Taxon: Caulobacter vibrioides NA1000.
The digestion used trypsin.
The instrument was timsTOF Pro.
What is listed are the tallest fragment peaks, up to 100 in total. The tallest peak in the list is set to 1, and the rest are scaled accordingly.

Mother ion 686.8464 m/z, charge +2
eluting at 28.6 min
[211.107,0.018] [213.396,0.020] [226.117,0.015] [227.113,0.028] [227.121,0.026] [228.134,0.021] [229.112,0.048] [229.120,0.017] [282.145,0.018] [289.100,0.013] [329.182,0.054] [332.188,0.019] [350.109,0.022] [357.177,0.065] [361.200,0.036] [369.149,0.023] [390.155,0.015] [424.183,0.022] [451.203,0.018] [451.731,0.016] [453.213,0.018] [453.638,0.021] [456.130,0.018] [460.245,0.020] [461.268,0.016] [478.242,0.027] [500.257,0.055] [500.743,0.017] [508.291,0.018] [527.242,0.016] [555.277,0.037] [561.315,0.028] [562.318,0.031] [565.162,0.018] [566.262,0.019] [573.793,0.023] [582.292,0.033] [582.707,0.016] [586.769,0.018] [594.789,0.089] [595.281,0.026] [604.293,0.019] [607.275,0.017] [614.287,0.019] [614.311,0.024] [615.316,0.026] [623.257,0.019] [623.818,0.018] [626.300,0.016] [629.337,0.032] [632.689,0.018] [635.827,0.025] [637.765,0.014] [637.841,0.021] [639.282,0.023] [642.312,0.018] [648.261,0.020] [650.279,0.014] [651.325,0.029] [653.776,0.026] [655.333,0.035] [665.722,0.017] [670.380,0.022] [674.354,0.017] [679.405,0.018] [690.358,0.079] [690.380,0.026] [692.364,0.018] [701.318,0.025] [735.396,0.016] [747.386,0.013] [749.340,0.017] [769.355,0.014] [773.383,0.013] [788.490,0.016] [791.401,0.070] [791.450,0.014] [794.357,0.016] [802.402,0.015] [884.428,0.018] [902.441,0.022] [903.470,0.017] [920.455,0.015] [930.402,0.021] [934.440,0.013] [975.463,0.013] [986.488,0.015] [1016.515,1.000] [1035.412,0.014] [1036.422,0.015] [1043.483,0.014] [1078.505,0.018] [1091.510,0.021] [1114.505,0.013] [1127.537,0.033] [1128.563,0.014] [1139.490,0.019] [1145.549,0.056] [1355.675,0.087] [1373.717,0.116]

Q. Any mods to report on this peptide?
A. Negative.

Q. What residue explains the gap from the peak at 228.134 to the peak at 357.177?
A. The step is 129.043; glutamate (E) has residue mass 129.043 and matches it.

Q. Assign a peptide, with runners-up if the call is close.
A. AGVEPQTETVWR
Est. probability: 99%

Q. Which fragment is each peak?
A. int. VE-H2O 211.107, int. PQ 226.117, b3 228.134, int. VE 229.120, a4 329.182, b4 357.177, y2 361.200, y8-NH3++ 500.257, y4 561.315, b6 582.292, y10-NH3++ 614.311, y11-H2O++ 642.312, y11++ 651.325, y5 690.358, y6-H2O 773.383, y6 791.401, b8-H2O 794.357, y7-NH3 902.441, y8 1016.515, y9-H2O 1127.537, y9 1145.549

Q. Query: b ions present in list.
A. b3, b4 and b6.